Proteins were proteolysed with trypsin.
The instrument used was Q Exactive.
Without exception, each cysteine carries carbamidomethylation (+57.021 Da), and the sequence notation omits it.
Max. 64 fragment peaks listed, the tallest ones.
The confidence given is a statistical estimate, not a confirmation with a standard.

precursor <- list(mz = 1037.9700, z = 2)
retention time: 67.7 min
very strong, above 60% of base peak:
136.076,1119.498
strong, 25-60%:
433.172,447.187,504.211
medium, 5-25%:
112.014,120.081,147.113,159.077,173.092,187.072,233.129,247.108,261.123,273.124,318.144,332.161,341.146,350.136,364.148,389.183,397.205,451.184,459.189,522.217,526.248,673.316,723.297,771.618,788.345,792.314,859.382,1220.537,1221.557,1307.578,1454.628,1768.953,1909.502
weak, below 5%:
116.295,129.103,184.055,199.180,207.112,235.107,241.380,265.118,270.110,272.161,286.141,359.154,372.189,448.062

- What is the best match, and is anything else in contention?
  DAYTAVFSTPYADFESYK - 0.99

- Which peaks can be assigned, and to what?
  120.081 is immonium F; 129.103 is y1-H2O+; 136.076 is immonium Y; 147.113 is y1+; 159.077 is a2+; 173.092 is int(TA); 187.072 is b2+; 207.112 is int(AY-CO); 233.129 is int(PY-CO); 235.107 is int(AY); 247.108 is int(YT-H2O); 261.123 is int(PY); 265.118 is int(YT); 272.161 is int(TAV); 286.141 is int(STP); 332.161 is int(PYA); 350.136 is b3+; 364.148 is int(FES); 397.205 is y3+; 433.172 is b4-H2O+; 447.187 is int(PYAD); 451.184 is b4+; 504.211 is b5-H2O+; 522.217 is b5+; 526.248 is y4+; 673.316 is y5+; 723.297 is int(PYADFE); 788.345 is y6+; 859.382 is y7+; 1119.498 is y9+; 1220.537 is y10+; 1307.578 is y11+; 1454.628 is y12+